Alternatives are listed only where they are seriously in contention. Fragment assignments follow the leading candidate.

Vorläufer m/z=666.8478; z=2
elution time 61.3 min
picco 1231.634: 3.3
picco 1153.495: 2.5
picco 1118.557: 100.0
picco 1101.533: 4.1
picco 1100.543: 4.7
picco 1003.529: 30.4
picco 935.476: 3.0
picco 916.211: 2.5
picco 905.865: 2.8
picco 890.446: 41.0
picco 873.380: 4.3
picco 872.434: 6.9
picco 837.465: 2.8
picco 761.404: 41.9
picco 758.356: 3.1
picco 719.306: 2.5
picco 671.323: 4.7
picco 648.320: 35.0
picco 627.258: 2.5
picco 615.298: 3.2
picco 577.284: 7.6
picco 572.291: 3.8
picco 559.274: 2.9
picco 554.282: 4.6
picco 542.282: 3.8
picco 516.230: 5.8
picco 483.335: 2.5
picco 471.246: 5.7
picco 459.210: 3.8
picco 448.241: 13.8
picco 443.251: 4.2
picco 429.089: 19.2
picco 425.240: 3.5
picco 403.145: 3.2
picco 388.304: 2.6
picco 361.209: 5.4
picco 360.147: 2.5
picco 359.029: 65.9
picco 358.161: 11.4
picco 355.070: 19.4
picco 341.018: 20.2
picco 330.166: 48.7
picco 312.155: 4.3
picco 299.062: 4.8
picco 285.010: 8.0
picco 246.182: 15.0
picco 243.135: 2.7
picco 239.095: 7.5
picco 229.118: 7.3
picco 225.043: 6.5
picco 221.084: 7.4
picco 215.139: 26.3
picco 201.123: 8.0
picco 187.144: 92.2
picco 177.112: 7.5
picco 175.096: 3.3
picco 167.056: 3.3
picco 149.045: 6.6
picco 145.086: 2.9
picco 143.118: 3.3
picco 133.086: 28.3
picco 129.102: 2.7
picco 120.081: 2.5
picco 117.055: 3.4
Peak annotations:
246.18,y2
361.21,y3
448.24,y4
577.28,y5
648.32,y6
761.40,y7
890.45,y8
1003.53,y9
1118.56,y10
1231.63,y11
215.14,b2
330.17,b3
443.25,b4
572.29,b5
129.10,y1-H2O
559.27,y5-H2O
872.43,y8-H2O
1100.54,y10-H2O
1101.53,y10-NH3
312.16,b3-H2O
425.24,b4-H2O
554.28,b5-H2O
187.14,a2
201.12,int LD-CO
229.12,int LD
243.14,int LE
358.16,int DLE
403.15,int AESD
471.25,int LDLE
Match: TLDLEIAESDVK
Posterior probability: 99%
PTMs: none; Formula: C57H97N13O23; Share of listed intensity explained: 66%; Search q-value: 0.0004; Observed mass: 1331.681 Da; Order taken from the database: V11-K12

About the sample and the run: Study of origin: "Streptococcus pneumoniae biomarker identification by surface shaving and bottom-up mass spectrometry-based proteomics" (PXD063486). The sample is from Streptococcus pneumoniae. Experimental condition: strain: CCUG 17113; material: intact cells (surface-shaved peptides); medium: Columbia agar with 5% horse blood; time: 18 h (stationary phase); extract: trypsin surface shaving; method: Orbitrap Fusion Lumos, DDA. Protein cleavage by trypsin.